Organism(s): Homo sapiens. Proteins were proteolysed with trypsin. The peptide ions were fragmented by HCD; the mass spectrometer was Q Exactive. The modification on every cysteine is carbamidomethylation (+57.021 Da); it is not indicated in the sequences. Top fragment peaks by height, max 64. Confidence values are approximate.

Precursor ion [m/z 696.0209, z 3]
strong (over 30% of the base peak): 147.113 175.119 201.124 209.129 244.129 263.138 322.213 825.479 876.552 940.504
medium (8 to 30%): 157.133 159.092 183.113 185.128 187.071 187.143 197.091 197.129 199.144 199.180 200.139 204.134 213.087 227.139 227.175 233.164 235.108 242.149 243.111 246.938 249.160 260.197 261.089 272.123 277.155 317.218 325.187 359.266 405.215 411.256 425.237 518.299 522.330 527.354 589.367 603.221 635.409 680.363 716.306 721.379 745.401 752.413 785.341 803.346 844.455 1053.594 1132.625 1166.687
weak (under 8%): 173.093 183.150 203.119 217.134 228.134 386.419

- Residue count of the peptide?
  It has 18 residues.

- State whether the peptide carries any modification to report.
  No modification to report.

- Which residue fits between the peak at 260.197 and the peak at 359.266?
  The interval measures 99.069 and matches valine (V), residue mass 99.068.

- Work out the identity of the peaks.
  147.11 [y1] | 242.15 [int GAI] | 244.13 [b2] | 260.20 [y2] | 359.27 [y3] | 522.33 [y4] | 603.22 [b5] | 635.41 [y5] | 716.31 [b6] | 785.34 [b7-H2O] | 803.35 [b7] | 876.55 [y8]

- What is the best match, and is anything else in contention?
  DKDDELSFMEGAIIYVIK
Probability: 99%

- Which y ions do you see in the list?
  y1, y2, y3, y4, y5 and y8.

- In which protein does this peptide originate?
  Abl interactor 1 (ABI1, Q8IZP0), residues 460 to 477.